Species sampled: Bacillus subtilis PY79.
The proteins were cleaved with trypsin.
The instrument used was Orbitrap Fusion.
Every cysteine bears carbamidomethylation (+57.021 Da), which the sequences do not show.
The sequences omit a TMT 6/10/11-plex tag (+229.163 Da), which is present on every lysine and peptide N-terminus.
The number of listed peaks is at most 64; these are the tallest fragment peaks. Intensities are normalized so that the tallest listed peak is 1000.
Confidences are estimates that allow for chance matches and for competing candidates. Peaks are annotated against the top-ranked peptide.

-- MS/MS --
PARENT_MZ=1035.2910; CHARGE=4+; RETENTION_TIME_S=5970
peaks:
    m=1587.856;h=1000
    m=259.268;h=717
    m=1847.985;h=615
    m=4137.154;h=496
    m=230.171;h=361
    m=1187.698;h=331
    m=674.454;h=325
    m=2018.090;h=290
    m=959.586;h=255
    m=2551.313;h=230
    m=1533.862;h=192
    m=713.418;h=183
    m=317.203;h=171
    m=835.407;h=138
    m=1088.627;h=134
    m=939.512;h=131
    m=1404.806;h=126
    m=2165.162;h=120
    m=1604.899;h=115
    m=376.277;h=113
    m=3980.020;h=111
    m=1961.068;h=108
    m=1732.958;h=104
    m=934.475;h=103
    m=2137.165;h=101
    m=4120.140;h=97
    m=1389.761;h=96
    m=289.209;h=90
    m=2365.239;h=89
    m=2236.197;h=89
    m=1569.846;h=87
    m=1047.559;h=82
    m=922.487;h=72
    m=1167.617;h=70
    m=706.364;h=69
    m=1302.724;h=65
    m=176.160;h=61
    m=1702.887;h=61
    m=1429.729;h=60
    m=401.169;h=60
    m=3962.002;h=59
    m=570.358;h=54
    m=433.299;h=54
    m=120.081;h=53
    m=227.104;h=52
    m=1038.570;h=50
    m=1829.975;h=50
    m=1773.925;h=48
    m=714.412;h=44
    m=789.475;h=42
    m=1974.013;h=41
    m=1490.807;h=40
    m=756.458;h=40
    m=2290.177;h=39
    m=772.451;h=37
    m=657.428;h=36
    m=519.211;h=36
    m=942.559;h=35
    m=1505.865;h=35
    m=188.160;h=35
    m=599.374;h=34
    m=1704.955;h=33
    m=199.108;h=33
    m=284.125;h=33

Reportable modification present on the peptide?
Negative.

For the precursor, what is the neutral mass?
Take the m/z, subtract 1.00728, multiply what remains by 4, and you get 4137.135 Da.

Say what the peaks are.
  376.277 y1
  674.454 y4
  789.475 y5
  959.586 y7
  1088.627 y8
  1187.698 y9
  1302.724 y10
  1389.761 y11
  1490.807 y12
  1587.856 y13
  1702.887 y14
  1773.925 y15
  1974.013 y17
  317.203 b1
  706.364 b4
  835.407 b5
  934.475 b6
  1047.559 b7
  1533.862 b9
  1604.899 b10
  1732.958 b11
  1847.985 b12
  1961.068 b13
  2018.090 b14
  2165.162 b15
  2236.197 b16
  2365.239 b17
  2551.313 b19
  657.428 y4-NH3
  772.451 y5-NH3
  942.559 y7-NH3
  1569.846 y13-H2O
  1829.975 b12-H2O
  289.209 a1
  1505.865 a9
  1704.955 a11
  2137.165 a15
  199.108 internal-PT
  284.125 internal-ADP
  401.169 internal-DPTS
  519.211 internal-PYEE
  120.081 imm. F
  230.171 whole tag

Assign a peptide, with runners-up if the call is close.
SPYEEVLKEAQDLGFAEADPTSDVEGLDAARK
Match confidence: 99%

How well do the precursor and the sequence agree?
Against the calculated m/z of 1035.2913, the error is -0.3 ppm.

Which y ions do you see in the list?
y1, y4, y5, y7, y8, y9, y10, y11, y12, y13, y14, y15 and y17.

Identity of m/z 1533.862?
mz=1533.862; ion=b9; description=the first 9 residues (SPYEEVLKE), charge 1+